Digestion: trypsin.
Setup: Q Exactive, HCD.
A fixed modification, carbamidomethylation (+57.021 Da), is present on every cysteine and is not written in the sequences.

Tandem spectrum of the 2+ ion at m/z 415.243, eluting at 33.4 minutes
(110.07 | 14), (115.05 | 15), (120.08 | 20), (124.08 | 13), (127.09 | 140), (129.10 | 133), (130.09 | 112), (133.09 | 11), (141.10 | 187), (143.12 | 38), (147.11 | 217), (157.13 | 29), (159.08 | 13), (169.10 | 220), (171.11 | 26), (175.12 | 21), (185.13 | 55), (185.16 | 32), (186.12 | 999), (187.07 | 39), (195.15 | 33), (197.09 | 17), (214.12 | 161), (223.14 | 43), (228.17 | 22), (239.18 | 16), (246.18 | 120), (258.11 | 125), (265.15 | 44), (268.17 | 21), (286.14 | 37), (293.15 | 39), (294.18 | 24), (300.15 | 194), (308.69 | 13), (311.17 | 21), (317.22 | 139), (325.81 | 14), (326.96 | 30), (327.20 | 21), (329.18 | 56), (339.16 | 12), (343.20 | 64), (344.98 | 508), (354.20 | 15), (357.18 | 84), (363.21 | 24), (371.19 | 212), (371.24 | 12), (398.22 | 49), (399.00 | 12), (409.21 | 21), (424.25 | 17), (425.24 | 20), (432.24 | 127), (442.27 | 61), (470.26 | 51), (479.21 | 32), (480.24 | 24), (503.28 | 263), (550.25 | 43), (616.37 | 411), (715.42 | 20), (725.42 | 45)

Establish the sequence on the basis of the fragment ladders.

Precursor m/z 415.243, charge 2+, neutral mass 828.471 Da.

The y ladder begins at 19.018 (water plus a proton) and is read from the C-terminus:
y1 147.11: +128.09 = K
y2 246.18: +99.07 = V
y3 317.22: +71.04 = A
y4 432.24: +115.02 = D
y5 503.28: +71.04 = A
y6 616.37: +113.09 = L/I
Interval from the last y ion to the full peptide (MH+): 213.11 = a gap that may be G + R, or N + V (this step gives no order)

Take a proton (1.007) as the start and read the b series from the N-terminus:
b2 214.12: +213.11 = a gap that may be G + R, or N + V (this step gives no order)
b3 327.20: +113.08 = L/I

The steps fix [213.11]LADAVK, where a mass stands for residues that they leave open. Read L as L or I.

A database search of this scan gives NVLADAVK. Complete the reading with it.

213.11: NV, 213.111 by calculation
The peptide's calculated mass is 828.471 Da.

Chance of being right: 99%
Labelled peaks: y1-H2O (129.10), y1-NH3 (130.09), int. AV-CO (143.12), y1 (147.11), int. LA-CO (157.13), int. AD-CO (159.08), int. AV (171.11), int. LA (185.13), a2 (186.12), int. AD (187.07), b2-NH3 (197.09), b2 (214.12), y2-H2O (228.17), y2 (246.18), int. ADA (258.11), int. DAV (286.14), int. LAD (300.15), y6++ (308.69), y3 (317.22), b3 (327.20), int. ADAV (357.18), int. LADA (371.19), y4 (432.24), y5 (503.28), y6 (616.37)